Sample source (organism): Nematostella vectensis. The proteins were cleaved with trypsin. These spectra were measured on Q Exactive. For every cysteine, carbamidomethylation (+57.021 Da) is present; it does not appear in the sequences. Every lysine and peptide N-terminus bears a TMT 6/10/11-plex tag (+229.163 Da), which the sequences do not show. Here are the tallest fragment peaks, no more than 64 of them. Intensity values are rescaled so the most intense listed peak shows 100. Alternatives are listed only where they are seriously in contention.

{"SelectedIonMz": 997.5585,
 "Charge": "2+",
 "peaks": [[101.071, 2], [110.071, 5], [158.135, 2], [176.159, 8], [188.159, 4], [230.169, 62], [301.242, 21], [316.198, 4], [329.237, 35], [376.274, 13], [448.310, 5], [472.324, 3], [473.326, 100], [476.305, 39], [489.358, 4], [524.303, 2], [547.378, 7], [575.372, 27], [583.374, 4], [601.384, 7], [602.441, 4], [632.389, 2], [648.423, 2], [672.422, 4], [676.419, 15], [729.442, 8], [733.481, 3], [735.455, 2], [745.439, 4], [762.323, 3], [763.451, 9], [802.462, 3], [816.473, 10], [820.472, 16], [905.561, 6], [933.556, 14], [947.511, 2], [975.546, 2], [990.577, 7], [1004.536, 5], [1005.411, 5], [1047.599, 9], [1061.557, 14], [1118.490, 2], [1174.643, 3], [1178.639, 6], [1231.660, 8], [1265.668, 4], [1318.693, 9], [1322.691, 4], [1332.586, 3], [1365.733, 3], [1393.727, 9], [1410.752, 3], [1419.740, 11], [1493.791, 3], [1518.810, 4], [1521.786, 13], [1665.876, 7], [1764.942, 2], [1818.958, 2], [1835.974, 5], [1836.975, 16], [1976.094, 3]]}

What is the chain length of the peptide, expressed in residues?
The peptide has 16 residues.

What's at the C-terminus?
Lysine (K)

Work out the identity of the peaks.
{"imm(Q)": 101.071, "tag ion": 230.169, "a1": 301.242, "b1": 329.237, "y1": 376.274, "a2": 448.310, "y2": 473.326, "b2": 476.305, "a3": 547.378, "b3": 575.372, "y3-H2O": 583.374, "y3": 601.384, "a4": 648.423, "y4": 672.422, "b4": 676.419, "y5": 729.442, "a5": 735.455, "b5-H2O": 745.439, "b5": 763.451, "b6-H2O": 802.462, "y6": 816.473, "b6": 820.472, "a7": 905.561, "b7": 933.556, "y7": 947.511, "b8": 990.577, "y8": 1004.536, "b9": 1047.599, "y9": 1061.557, "y10": 1174.643, "b10": 1178.639, "y11": 1231.660, "b11": 1265.668, "y12": 1318.693, "b12": 1322.691, "a13": 1365.733, "b13": 1393.727, "y13": 1419.740, "a14": 1493.791, "y14": 1518.810, "b14": 1521.786, "y15": 1665.876}

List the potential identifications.
VFVTSGLGGMSGAQPK (confidence 99%)

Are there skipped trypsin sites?
None present.

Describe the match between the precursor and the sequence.
The theoretical m/z is 997.5609, which gives an error of -2.4 ppm.

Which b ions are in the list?
b1, b2, b3, b4, b5, b6, b7, b8, b9, b10, b11, b12, b13 and b14.

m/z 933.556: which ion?
At m/z 933.556 the ion is b7, which denotes the first 7 residues (VFVTSGL), charge 1+.